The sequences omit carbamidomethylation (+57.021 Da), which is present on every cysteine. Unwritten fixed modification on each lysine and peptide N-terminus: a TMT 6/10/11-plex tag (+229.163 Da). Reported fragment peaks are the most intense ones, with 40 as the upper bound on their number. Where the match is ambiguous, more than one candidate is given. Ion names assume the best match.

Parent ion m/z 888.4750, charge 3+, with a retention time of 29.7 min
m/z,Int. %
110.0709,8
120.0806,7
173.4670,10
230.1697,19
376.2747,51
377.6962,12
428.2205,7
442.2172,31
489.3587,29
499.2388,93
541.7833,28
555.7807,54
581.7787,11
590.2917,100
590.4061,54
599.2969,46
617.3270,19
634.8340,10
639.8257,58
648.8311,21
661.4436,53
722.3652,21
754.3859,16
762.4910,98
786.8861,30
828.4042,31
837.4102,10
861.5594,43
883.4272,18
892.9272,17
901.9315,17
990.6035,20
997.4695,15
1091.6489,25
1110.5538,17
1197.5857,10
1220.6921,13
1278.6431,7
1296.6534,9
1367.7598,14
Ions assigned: 376.2747 [y1 +K]; 489.3587 [y2 +I]; 590.4061 [y3 +T]; 661.4436 [y4 +A]; 762.4910 [y5 +T]; 861.5594 [y6 +V]; 990.6035 [y7 +E]; 1091.6489 [y8 +T]; 1220.6921 [y9 +E]; 1367.7598 [y10 +F]; 617.3270 [b3 +CLN]; 754.3859 [b4 +H]; 377.6962 [b4²⁺]; 883.4272 [b5 +E]; 442.2172 [b5²⁺]; 997.4695 [b6 +N]; 499.2388 [b6²⁺]; 1110.5538 [b7 +I]; 555.7807 [b7²⁺]; 1197.5857 [b8 +S]; 599.2969 [b8²⁺]; 1296.6534 [b9 +V]; 648.8311 [b9²⁺]; 722.3652 [b10²⁺ +F]; 786.8861 [b11²⁺ +E]; 837.4102 [b12²⁺ +T]; 901.9315 [b13²⁺ +E]; 590.2917 [b8-H2O²⁺]; 1278.6431 [b9-H2O]; 639.8257 [b9-H2O²⁺]; 828.4042 [b12-H2O²⁺]; 892.9272 [b13-H2O²⁺]; 110.0709 [immonium H]; 120.0806 [immonium F]; 230.1697 [tag ion]
Peptide candidates:
1) CLNHENISVFETEVTATIK - 99%
Mods: only the fixed ones
Molecular formula: C111[13C]8H193N27[15N]2O37S
Backbone bonds with an ion: 16 of 18
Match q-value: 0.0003
Taxon: Chaetomium thermophilum
Residues whose order the peaks leave open: C1-N3

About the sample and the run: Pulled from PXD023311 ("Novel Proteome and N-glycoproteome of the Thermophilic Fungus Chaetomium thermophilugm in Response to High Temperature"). Species: Thermochaetoides thermophila. Sample details: strain: CGMCC 3.17990; material: mycelium; medium: CCM medium; time: 3 days growth; temperature: 30, 50 and 55 °C mixed in one TMT set; fraction: 1. The proteins were cleaved with trypsin. Run on Q Exactive Plus, fragmented with HCD.